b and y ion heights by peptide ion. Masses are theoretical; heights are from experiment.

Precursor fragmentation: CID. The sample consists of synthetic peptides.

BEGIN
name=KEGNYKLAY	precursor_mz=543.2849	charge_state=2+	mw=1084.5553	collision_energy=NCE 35
m/e	RA	ion
182.08	0.32	y1
215.11	0.01	b4 2+
253.12	0.31	y2
258.14	0.04	b2
315.17	0.01	b3
329.18	0.01	y5 2+
360.69	0.02	b6 2+
366.20	0.07	y3
386.21	0.01	y6 2+
417.23	0.12	b7 2+
429.21	0.03	b4
452.75	1.00	b8 2+
479.24	0.01	y8 2+
494.30	0.12	y4
592.27	0.16	b5
657.36	0.08	y5
720.37	0.43	b6
771.40	0.02	y6
828.43	0.33	y7
833.45	0.36	b7
904.49	0.22	b8
957.47	0.42	y8
END

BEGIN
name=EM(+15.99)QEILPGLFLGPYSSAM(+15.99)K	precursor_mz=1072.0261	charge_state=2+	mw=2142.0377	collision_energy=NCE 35
m/e	RA	ion
365.19	0.01	y3
405.14	0.02	b3
452.22	0.02	y4
485.24	0.01	y9 2+
534.19	0.02	b4
539.25	0.03	y5
615.32	0.01	y11 2+
643.83	0.01	y12 2+
647.27	0.08	b5
692.35	0.01	y13 2+
702.31	0.01	y6
760.35	0.21	b6
799.37	0.06	y7
856.39	0.17	y8
857.41	0.10	b7
914.43	0.01	b8
933.99	0.04	y17 2+
969.47	0.10	y9
1007.50	0.01	y18 2+
1027.51	0.10	b9
1116.54	0.19	y10
1174.58	0.08	b10
1229.62	0.02	y11
1286.64	0.03	y12
1287.67	0.11	b11
1344.69	0.02	b12
1383.70	1.00	y13
1441.74	0.01	b13
1496.78	0.18	y14
1604.80	0.01	b14
1609.87	0.02	y15
1691.83	0.01	b15
1738.91	0.01	y16
1849.90	0.01	b17
1866.97	0.01	y17
1996.94	0.01	b18
END

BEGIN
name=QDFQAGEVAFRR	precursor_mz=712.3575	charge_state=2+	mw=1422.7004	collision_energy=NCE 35
m/e	RA	ion
244.09	0.01	b2
331.22	0.01	y2
389.22	0.01	y6 2+
391.16	0.01	b3
453.25	0.01	y8 2+
478.29	0.01	y3
517.28	0.01	y9 2+
519.22	0.01	b4
549.33	0.01	y4
590.81	1.00	y10 2+
625.30	0.01	b11 2+
647.28	0.01	b6
648.33	0.07	y11 2+
648.39	0.07	y5
776.32	0.01	b7
777.44	0.01	y6
834.46	0.01	y7
875.39	0.01	b8
905.50	0.01	y8
946.43	0.01	b9
1033.55	0.01	y9
1093.49	0.01	b10
1180.62	0.01	y10
1249.60	0.03	b11
1295.65	0.01	y11
END

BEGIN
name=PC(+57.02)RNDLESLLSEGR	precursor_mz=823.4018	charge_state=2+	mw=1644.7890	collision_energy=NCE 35
m/e	RA	ion
232.14	0.03	y2
258.09	0.02	b2
361.18	0.03	y3
381.21	0.01	y7 2+
414.19	0.07	b3
443.20	0.02	b7 2+
448.22	0.12	y4
486.71	0.02	b8 2+
502.27	0.01	y9 2+
528.23	0.05	b4
543.26	0.03	b9 2+
559.79	0.01	y10 2+
561.30	0.10	y5
599.80	0.01	b10 2+
643.26	0.87	b5
643.31	0.87	b11 2+
674.38	0.08	y6
694.86	0.12	y12 2+
707.84	0.02	b12 2+
736.35	0.03	b13 2+
756.35	0.09	b6
761.42	0.58	y7
774.88	0.09	y13 2+
885.39	0.37	b7
890.46	0.18	y8
972.42	0.04	b8
1003.54	1.00	y9
1085.50	0.09	b9
1118.57	0.12	y10
1198.59	0.14	b10
1232.61	0.21	y11
1285.62	0.03	b11
1388.71	0.01	y12
1414.66	0.30	b12
1471.68	0.07	b13
END

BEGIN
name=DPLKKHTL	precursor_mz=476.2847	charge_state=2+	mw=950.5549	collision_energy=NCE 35
m/e	RA	ion
213.09	0.01	b2
233.15	0.02	y2
249.66	0.01	y4 2+
313.70	0.01	y5 2+
326.17	0.01	b3
360.21	0.01	b6 2+
370.21	0.07	y3
370.24	0.07	y6 2+
410.74	0.09	b7 2+
418.77	1.00	y7 2+
454.27	0.03	b4
498.30	0.02	y4
582.36	0.02	b5
626.40	0.03	y5
719.42	0.01	b6
739.48	0.01	y6
820.47	0.01	b7
836.54	0.01	y7
END

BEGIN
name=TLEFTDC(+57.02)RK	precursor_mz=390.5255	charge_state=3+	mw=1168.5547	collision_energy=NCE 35
m/e	RA	ion
147.11	0.01	y1
152.11	0.01	y2 2+
215.14	0.09	b2
232.13	0.04	y3 2+
289.64	0.01	y4 2+
303.21	0.01	y2
340.16	0.01	y5 2+
344.18	0.01	b3
413.70	0.05	y6 2+
463.24	0.01	y3
478.22	1.00	y7 2+
491.25	0.01	b4
512.23	0.01	b8 2+
534.76	0.10	y8 2+
578.27	0.01	y4
592.30	0.01	b5
679.32	0.01	y5
707.32	0.01	b6
826.39	0.01	y6
END

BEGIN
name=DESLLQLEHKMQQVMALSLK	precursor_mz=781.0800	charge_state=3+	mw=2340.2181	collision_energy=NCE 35
m/e	RA	ion
230.66	0.01	y4 2+
245.08	0.02	b2
260.20	0.03	y2
266.18	0.02	y5 2+
331.70	0.02	y6 2+
332.11	0.06	b3
347.23	0.05	y3
381.23	0.04	y7 2+
445.19	0.05	b4
445.26	0.05	y8 2+
460.31	0.03	y4
509.29	0.03	y9 2+
531.35	0.08	y5
533.26	0.05	b9 2+
558.28	0.04	b5
574.81	0.04	y10 2+
597.31	0.06	b10 2+
638.86	0.07	y11 2+
662.39	0.36	y6
662.83	0.08	b11 2+
686.34	0.06	b6
726.86	0.15	b12 2+
761.46	0.60	y7
771.91	1.00	y13 2+
799.42	0.08	b7
828.45	0.07	y14 2+
840.42	0.11	b14 2+
889.52	0.13	y8
892.48	0.25	y15 2+
928.46	0.04	b8
941.46	0.09	b16 2+
949.02	0.44	y16 2+
998.01	0.10	b17 2+
1005.57	0.18	y17 2+
1017.58	0.18	y9
1041.52	0.09	b18 2+
1049.08	0.17	y18 2+
1065.52	0.10	b9
1098.06	0.05	b19 2+
1113.60	0.01	y19 2+
1148.62	0.07	y10
1193.62	0.04	b10
1276.71	0.03	y11
1324.66	0.01	b11
1413.77	0.05	y12
1542.81	0.01	y13
END

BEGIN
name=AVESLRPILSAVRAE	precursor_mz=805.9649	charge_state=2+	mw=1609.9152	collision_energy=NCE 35
m/e	RA	ion
300.16	0.01	b3
373.21	0.01	y7 2+
375.20	0.04	y3
377.22	0.01	b7 2+
387.19	0.02	b4
474.27	0.03	y4
478.28	0.01	y9 2+
490.30	0.01	b9 2+
500.27	0.01	b5
533.82	0.02	b10 2+
545.30	0.04	y5
556.33	0.03	y10 2+
569.33	0.02	b11 2+
612.87	0.07	y11 2+
618.87	0.01	b12 2+
632.34	0.10	y6
656.37	0.85	b6
656.39	0.85	y12 2+
696.92	0.71	b13 2+
720.91	0.05	y13 2+
732.44	0.12	b14 2+
745.42	0.08	y7
753.43	0.01	b7
770.45	0.03	y14 2+
858.50	0.03	y8
866.51	0.06	b8
955.56	1.00	y9
979.59	0.12	b9
1066.63	0.07	b10
1111.66	0.01	y10
1137.66	0.16	b11
1224.74	0.01	y11
1236.73	0.14	b12
1311.77	0.01	y12
1392.83	0.01	b13
1440.82	0.01	y13
END

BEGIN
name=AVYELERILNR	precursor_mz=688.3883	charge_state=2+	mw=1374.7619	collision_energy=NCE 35
m/e	RA	ion
289.16	0.19	y2
334.18	0.16	b3
336.22	0.52	y5 2+
402.25	0.24	y3
431.23	0.04	b7 2+
457.28	0.84	y7 2+
463.22	0.16	b4
515.33	0.55	y4
521.80	0.13	y8 2+
544.31	0.01	b9 2+
576.30	0.11	b5
601.33	0.07	b10 2+
603.34	0.27	y9 2+
652.87	0.24	y10 2+
671.43	1.00	y5
705.35	0.08	b6
800.47	0.08	y6
861.45	0.32	b7
974.53	0.26	b8
1042.60	0.03	y8
1087.61	0.34	b9
1201.66	0.73	b10
1205.66	0.02	y9
1304.73	0.01	y10
END